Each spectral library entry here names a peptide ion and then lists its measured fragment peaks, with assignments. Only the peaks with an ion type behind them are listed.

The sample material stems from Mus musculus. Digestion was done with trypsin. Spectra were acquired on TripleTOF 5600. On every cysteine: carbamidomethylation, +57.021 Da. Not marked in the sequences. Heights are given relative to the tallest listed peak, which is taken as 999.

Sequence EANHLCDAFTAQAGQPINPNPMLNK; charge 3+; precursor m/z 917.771
261.156:72 = y2
325.188:181 = internal PIN
372.188:42 = internal TAQA
374.246:51 = y3
440.195:51 = internal PNPM
452.195:52 = b4
547.270:51 = b5-18
571.241:116 = b10-18^2
580.248:93 = b10^2
602.330:328 = y5
725.306:72 = b6
813.428:421 = y7
822.321:117 = b7-18
840.337:156 = b7
911.360:336 = b8
927.475:402 = y8
1058.455:346 = b9
1120.561:126 = y10-17
1137.605:999 = y10
1141.476:126 = b10-18
1212.525:156 = b11-18
1230.526:44 = b11
1322.703:209 = y12
1341.566:52 = b12-17
1358.572:125 = b12
1376.697:51 = y13-17
1393.738:138 = y13
1429.627:75 = b13
1486.644:63 = b14
1596.700:107 = b15-18
Confidence: 0.99

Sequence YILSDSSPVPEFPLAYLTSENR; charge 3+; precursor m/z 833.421
120.083:70 = immonium F
136.076:92 = immonium Y
477.234:71 = y8^2
505.229:233 = y4
573.299:70 = y10-18^2
588.275:70 = y5-18
592.297:83 = b5
606.290:416 = y5
679.318:122 = b6
719.369:607 = y6
748.364:139 = b7-18
766.369:140 = b7
863.423:70 = b8
864.424:117 = y7-18
882.436:692 = y7
944.464:124 = b9-18
953.462:509 = y8
962.473:233 = b9
1066.549:262 = y9
1163.615:999 = y10
1188.576:254 = b11
1310.659:117 = y11
1536.764:379 = y13
Confidence: 0.99